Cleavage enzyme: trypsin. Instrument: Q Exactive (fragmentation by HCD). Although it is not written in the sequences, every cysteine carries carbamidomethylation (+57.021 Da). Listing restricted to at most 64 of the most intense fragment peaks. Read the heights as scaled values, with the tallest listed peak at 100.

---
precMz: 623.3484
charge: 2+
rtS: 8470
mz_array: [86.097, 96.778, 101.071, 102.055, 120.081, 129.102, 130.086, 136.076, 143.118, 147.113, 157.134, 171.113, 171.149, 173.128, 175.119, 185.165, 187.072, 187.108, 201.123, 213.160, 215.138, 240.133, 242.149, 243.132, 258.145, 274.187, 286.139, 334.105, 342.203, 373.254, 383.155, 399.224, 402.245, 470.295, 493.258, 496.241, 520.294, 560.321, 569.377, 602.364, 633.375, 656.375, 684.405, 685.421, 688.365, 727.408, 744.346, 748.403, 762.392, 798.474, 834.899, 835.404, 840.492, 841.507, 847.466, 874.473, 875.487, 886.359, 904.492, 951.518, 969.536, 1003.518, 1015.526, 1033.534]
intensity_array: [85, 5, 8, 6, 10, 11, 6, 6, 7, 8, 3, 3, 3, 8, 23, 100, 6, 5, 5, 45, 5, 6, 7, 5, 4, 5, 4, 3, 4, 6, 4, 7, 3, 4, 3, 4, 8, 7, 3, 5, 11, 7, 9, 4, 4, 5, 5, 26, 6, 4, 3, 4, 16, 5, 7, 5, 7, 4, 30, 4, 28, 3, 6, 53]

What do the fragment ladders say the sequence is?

The precursor ion at m/z 623.3484 carries charge 2+, so its neutral mass is 1244.682 Da.

y-ion series, C-terminus onward, starting at 19.018 (water plus a proton):
y1 175.119: +156.101 = R
y2 274.187: +99.068 = V
y3 373.254: +99.067 = V
y4 520.294: +147.040 = M(+15.99)
y5 633.375: +113.081 = L/I
y6 748.403: +115.028 = D
y7 847.466: +99.063 = V
y8 904.492: +57.026 = G
y9 1033.534: +129.042 = E
Last y ion to whole peptide (MH+): 212.16 = maybe L/I + V; order not shown

b ions: N-terminus first, starting mass one proton (1.007):
b2 213.160: +212.153 = maybe L/I + V; order not shown
b3 342.203: +129.043 = E
b4 399.224: +57.021 = G

Result: [212.153]EGVDLM(ox)VVR, incomplete where a mass is shown. L = Leu or Ile.

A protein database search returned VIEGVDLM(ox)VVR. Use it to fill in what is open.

VI accounts for the 212.153 gap (calc. 212.152).
Peptide mass: 1244.680 Da (calculated).

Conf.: almost certain
Assigned peaks: 185.165 (a(2)), 86.097 (Imm-L/I), 1033.534 (y(9)), 213.160 (b(2)), 904.492 (y(8)), 969.536 (y(9)-CH4SO), 748.403 (y(6)), 175.119 (y(1)), 840.492 (y(8)-CH4SO), 633.375 (y(5)), 684.405 (y(6)-CH4SO), 520.294 (y(4)), 847.466 (y(7)), 399.224 (b(4)), 187.072 (internal-EG), 1015.526 (y(9)-H2O), 102.055 (Imm-E), 373.254 (y(3)), 215.138 (internal-IE-CO), 274.187 (y(2)), 243.132 (internal-IE), 286.139 (internal-EGV), 342.203 (b(3)), 569.377 (y(5)-CH4SO)